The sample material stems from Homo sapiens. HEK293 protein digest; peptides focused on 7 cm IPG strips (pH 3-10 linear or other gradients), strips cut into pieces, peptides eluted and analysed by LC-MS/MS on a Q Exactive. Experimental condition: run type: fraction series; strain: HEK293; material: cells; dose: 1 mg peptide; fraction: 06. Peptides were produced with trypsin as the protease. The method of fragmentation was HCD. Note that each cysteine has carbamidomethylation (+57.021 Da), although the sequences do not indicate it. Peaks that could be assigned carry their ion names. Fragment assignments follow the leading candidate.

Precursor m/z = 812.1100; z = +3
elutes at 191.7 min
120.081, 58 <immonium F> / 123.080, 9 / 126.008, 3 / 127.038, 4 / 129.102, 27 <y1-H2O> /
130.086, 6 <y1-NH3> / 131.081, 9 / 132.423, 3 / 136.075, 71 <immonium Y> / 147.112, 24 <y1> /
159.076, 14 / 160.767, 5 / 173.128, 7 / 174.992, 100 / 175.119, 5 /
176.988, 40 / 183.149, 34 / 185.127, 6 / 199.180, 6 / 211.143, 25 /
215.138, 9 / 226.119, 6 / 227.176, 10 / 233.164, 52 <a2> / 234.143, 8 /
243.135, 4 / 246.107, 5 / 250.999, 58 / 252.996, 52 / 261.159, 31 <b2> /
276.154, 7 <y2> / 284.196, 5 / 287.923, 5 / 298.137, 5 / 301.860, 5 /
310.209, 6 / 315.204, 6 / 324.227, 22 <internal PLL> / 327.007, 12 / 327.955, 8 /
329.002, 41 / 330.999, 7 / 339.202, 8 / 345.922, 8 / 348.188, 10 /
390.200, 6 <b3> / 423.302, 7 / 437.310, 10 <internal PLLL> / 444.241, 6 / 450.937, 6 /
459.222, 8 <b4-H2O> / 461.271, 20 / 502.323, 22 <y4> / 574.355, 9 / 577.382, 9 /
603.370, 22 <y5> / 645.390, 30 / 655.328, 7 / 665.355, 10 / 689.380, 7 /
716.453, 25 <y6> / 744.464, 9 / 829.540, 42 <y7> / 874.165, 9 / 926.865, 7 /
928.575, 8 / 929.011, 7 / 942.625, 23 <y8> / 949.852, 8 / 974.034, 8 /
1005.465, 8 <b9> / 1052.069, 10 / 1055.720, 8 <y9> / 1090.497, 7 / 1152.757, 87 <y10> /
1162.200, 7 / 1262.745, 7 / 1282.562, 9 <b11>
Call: FLESVEGNQ[+0.9840]NYPLLLLTLLEK - 0.35 or FLESVEGN[+0.9840]QNYPLLLLTLLEK - 0.30 or FLESVEGNQNYPLLLLTLLEK via the M+1 peak - 0.20 or FLESVEGNQN[+0.9840]YPLLLLTLLEK - 0.15
Precursor neutral mass: 2433.308 Da